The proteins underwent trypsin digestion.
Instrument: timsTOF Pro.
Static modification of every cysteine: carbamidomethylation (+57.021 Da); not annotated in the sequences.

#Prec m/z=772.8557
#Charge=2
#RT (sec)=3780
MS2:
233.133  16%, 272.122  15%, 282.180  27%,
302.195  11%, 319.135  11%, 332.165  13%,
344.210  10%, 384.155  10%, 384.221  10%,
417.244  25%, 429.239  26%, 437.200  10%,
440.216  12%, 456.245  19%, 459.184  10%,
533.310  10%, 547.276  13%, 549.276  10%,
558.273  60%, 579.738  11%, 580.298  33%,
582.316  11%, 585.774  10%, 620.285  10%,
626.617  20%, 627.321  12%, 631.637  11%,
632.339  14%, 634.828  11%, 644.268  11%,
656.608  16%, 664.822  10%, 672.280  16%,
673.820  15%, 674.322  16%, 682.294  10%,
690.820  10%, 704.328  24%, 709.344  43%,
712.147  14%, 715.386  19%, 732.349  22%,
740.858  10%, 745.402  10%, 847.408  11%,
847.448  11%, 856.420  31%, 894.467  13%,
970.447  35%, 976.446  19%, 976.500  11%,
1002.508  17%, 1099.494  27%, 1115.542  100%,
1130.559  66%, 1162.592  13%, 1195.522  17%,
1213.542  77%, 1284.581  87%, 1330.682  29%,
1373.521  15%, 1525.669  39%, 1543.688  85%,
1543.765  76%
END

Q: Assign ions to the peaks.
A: 580.298: y4; 709.344: y5 +E; 856.420: y6 +F; 970.447: y7 +N; 1099.494: y8 +E; 1213.542: y9 +N; 1284.581: y10 +A; 332.165: b3 +M[Oxidation]LA; 1195.522: y9-H2O; 690.820: y11-NH3 2+; 233.133: a2

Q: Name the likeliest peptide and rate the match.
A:
1. M[Oxidation]LANENFEEYLR	0.99